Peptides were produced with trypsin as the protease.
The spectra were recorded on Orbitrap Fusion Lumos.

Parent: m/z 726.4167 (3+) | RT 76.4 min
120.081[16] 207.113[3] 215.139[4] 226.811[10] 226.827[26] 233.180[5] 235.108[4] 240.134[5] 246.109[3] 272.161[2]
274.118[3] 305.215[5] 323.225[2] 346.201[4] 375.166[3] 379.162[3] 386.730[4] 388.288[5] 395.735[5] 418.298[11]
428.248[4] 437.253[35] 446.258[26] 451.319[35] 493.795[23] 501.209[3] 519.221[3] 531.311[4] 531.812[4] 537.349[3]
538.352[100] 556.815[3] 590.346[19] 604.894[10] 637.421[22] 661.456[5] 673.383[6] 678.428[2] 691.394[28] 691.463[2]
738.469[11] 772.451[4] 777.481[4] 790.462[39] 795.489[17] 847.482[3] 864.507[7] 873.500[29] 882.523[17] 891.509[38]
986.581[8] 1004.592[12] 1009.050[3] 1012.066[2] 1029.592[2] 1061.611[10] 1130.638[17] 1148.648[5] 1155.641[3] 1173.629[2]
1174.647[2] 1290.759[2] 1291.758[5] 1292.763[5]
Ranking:
1. [TMTpro]-IGDTVTIGSFSGTVSK[TMTpro] - 99%
Precursor mass error: +2.1 ppm
Matched intensity: 68%
Bond coverage: 14 of 15
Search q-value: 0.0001
Measured neutral mass: 2176.228 Da
Order taken from the database: G2-D3
Fragment ions: 451.319 y1, 538.352 y2, 637.421 y3, 738.469 y4, 795.489 y5, 882.523 y6, 1029.592 y7, 418.298 b1, 590.346 b3, 691.394 b4, 790.462 b5, 891.509 b6, 1004.592 b7, 1061.611 b8, 1148.648 b9, 777.481 y5-H2O, 864.507 y6-H2O, 1155.641 y9-H2O, 673.383 b4-H2O, 772.451 b5-H2O, 873.500 b6-H2O, 986.581 b7-H2O, 1130.638 b9-H2O, 207.113 SF-CO internal, 215.139 TI internal, 235.108 SF internal, 246.109 SGT internal, 272.161 TIG internal, 379.162 GSFS internal, 120.081 immonium F, 305.215 intact tag